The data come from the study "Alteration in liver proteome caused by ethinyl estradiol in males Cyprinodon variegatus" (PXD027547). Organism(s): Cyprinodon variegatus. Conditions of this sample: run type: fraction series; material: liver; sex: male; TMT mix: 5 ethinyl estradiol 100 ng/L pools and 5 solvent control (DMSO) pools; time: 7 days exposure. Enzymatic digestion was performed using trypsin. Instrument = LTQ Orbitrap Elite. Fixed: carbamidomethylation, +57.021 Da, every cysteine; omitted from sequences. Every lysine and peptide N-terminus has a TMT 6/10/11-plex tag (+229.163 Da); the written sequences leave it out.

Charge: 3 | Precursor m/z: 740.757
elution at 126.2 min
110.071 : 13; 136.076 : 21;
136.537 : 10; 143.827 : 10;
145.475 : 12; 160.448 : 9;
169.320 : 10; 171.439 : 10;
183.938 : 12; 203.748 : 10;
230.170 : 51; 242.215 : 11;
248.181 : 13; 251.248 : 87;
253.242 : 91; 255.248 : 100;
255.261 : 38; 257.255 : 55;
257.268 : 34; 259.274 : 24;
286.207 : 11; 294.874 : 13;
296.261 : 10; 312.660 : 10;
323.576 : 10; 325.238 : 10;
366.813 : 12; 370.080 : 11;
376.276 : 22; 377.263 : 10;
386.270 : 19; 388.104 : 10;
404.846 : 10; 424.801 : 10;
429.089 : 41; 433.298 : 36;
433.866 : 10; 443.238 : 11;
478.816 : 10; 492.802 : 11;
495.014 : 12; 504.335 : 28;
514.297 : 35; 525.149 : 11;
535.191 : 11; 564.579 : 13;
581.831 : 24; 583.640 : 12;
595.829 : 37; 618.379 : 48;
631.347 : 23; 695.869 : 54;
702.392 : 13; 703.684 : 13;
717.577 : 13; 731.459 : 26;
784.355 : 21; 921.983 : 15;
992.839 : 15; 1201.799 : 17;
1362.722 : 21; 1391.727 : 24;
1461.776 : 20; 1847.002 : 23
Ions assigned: 376.276 y1, 433.298 y2, 504.335 y3, 618.379 y4, 731.459 y5, 386.270 b1, 514.297 b7^2+, 595.829 b8^2+, 631.347 b9^2+, 695.869 b10^2+, 136.076 Imm-Y, 230.170 whole tag
Candidates, best first:
1) RLPWSTGYAEVINAGK, 99%
PTMs: only the fixed ones; Chemical formula: C96[13C]8H164N24[15N]2O27; Calculated monoisotopic mass: 2219.2468 Da; Intensity explained: 28%; From protein: Protein phosphatase, Mg2+/Mn2+ dependent, 1H (A0A3Q2D6V2); Position in protein: 69-84; Species: Cyprinodon variegatus; Precursor neutral mass: 2219.249 Da; Order taken from the database: L2-G7